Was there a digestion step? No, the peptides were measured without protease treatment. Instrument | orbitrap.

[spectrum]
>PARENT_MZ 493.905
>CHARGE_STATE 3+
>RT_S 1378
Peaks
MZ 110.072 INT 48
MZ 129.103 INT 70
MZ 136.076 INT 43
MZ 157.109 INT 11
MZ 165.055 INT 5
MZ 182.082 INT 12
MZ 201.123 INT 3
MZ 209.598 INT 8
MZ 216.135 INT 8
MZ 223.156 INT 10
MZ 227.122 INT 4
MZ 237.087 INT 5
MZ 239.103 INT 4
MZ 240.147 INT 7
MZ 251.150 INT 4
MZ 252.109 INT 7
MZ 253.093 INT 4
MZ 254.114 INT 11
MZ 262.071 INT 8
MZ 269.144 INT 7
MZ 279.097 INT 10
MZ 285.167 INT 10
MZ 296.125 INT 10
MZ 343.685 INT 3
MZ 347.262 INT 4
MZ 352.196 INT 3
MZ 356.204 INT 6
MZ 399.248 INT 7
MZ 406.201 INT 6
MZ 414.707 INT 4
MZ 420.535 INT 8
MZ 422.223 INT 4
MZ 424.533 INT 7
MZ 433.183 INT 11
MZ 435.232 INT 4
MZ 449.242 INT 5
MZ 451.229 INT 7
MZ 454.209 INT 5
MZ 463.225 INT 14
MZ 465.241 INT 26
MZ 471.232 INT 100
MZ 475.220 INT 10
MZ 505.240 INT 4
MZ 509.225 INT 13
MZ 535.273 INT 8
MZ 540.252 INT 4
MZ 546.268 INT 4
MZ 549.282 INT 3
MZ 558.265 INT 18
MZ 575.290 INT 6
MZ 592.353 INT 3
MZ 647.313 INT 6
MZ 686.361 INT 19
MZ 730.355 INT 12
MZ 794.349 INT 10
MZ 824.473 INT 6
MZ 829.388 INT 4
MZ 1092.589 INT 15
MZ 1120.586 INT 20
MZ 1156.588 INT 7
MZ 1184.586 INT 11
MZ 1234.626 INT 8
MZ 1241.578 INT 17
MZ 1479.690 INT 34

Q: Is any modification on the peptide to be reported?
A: Yes, modified as follows: oxidation on M7.

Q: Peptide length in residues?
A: Residues: 12.

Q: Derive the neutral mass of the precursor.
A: Neutral mass: 1478.693 Da; formula: (m/z − 1.00728) × 3.

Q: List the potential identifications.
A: RQADSKM[Oxidation]TLHNY, 0.99

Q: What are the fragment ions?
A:
110.072  H immonium
136.076  Y immonium
182.082  y1
216.135  SK internal
223.156  LH-CO internal
251.150  LH internal
252.109  HN internal
279.097  y2-NH3
285.167  b2
296.125  y2
343.685  b6++
352.196  TLH internal
356.204  b3
433.183  y3
454.209  b4-NH3
471.232  b4
505.240  y8++
540.252  b5-H2O
546.268  y4
558.265  b5
647.313  y5
686.361  b6
730.355  y6-CH4SO
794.349  y6
1120.586  b10-CH4SO
1156.588  a10
1184.586  b10
1234.626  b11-CH4SO

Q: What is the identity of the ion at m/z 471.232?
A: Peak at m/z 471.232, assigned b4: the first 4 residues (RQAD), charge 1+.

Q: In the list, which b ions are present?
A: b2, b3, b4, b5, b6 and b10.

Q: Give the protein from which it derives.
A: Lysine-specific demethylase 7A (KDM7A, Q6ZMT4), residues 199 to 210.

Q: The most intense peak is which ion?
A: m/z 471.232 is assigned as b4, that is, the first 4 residues (RQAD), charge 1+.